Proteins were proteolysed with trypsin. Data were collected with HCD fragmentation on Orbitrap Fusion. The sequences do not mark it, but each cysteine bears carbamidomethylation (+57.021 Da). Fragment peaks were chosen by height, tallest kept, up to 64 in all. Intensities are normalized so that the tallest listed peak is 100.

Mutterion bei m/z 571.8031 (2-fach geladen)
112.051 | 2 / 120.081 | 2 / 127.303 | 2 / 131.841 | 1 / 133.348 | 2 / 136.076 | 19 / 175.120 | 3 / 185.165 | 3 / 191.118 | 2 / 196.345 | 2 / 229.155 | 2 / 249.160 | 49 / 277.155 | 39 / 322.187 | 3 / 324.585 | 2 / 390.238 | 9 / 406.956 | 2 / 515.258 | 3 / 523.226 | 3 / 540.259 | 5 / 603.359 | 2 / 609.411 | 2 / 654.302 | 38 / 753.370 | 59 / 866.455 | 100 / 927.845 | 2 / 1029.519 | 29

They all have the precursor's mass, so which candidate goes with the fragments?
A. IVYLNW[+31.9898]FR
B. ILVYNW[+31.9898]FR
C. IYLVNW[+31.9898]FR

Candidate C, IYLVNW[+31.9898]FR. Matched fragment ions of the b and y series: 7 for A, 7 for B and 10 for C.

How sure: 0.90
Peaks accounted for:
* 120.081 = imm(F)
* 136.076 = imm(Y)
* 175.120 = y1+
* 249.160 = a2+
* 277.155 = b2+
* 322.187 = y2+
* 390.238 = b3+
* 515.258 = y7++
* 523.226 = y3-NH3+
* 540.259 = y3+
* 654.302 = y4+
* 753.370 = y5+
* 866.455 = y6+
* 1029.519 = y7+